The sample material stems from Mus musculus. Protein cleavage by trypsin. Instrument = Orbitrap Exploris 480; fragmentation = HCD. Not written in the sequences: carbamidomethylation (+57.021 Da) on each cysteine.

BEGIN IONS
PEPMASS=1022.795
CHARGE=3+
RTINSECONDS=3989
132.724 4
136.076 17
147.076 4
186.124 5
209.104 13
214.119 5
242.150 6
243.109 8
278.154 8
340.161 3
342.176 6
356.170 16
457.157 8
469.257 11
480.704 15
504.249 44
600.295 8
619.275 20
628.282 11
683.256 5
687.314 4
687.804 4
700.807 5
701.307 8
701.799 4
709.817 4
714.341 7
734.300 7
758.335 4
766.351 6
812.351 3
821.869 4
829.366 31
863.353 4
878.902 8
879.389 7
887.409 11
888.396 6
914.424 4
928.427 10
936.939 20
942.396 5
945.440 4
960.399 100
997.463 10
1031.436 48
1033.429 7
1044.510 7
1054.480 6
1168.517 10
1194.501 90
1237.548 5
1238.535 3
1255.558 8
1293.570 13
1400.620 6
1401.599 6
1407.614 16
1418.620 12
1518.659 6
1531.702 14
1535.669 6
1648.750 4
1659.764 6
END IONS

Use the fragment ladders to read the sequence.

Precursor: m/z 1022.795; charge: 3+; neutral mass: 3065.363 Da.

y ions, from the C-terminus, starting at water plus a proton (19.018):
y2 278.154: +259.136 = a gap that may be K + M (this step gives no order)
y4 504.249: +226.095 = a gap that may be E + P (this step gives no order)
y5 619.275: +115.026 = D
y6 734.300: +115.025 = D
y7 863.353: +129.053 = E
y8 960.399: +97.046 = P
y9 1031.436: +71.037 = A
y10 1194.501: +163.065 = Y
y11 1293.570: +99.069 = V
y12 1407.614: +114.044 = N
y13 1535.669: +128.055 = Q
y14 1648.750: +113.081 = L/I
Step from the last y ion to MH+: 1417.62 = residues left unassigned

The b series is read from the N-terminus and starts from a proton (1.007):
b2 209.104: +208.097 = a gap that may be A + H (this step gives no order)
b3 356.170: +147.066 = F
b4 469.257: +113.087 = L/I
b5 600.295: +131.038 = M
b6 714.341: +114.046 = N
b7 829.366: +115.025 = D
b9 997.463: +168.097 = a gap that may be A + P (this step gives no order)
b10 1054.480: +57.017 = G
b11 1168.517: +114.037 = N
b12 1255.558: +87.041 = S
b13 1418.620: +163.062 = Y
b14 1531.702: +113.082 = L/I
b15 1659.764: +128.062 = Q

Result: <gap 208.097>FLMND<gap 168.097>GNSYLQNVYAPEDD<gap 226.095><gap 259.136>, incomplete where a mass is shown. L is written for L/I.

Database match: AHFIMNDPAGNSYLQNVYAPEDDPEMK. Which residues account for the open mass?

AH accounts for the 208.097 gap (calc. 208.096).
PA accounts for the 168.097 gap (calc. 168.090).
PE accounts for the 226.095 gap (calc. 226.095).
MK accounts for the 259.136 gap (calc. 259.135).
The peptide's calculated mass is 3065.354 Da.

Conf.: 0.99
Annotated peaks: immonium Y = 136.076; int. NV-28 = 186.124; b2 = 209.104; int. NV = 214.119; int. LQ = 242.150; int. QN = 243.109; y2 = 278.154; int. PAGN = 340.161; int. QNV = 342.176; b3 = 356.170; int. PEDD = 457.157; b4 = 469.257; y8^2 = 480.704; y4 = 504.249; b5 = 600.295; y5 = 619.275; b12^2 = 628.282; int. PEDDPE = 683.256; b13-18^2 = 700.807; b13-18^2 13C = 701.307; b13^2 = 709.817; b6 = 714.341; y6 = 734.300; b14^2 = 766.351; b15-17^2 = 821.869; b7 = 829.366; y7 = 863.353; b16^2 = 887.409; b17-17^2 = 928.427; b17^2 = 936.939; y8-18 = 942.396; y8 = 960.399; b9 = 997.463; y9 = 1031.436; b10 = 1054.480; b11 = 1168.517; y10 = 1194.501; b12-18 = 1237.548; b12-17 = 1238.535; b12 = 1255.558; y11 = 1293.570; b13-18 = 1400.620; b13-17 = 1401.599; y12 = 1407.614; b13 = 1418.620; b14 = 1531.702; y13 = 1535.669; y14 = 1648.750; b15 = 1659.764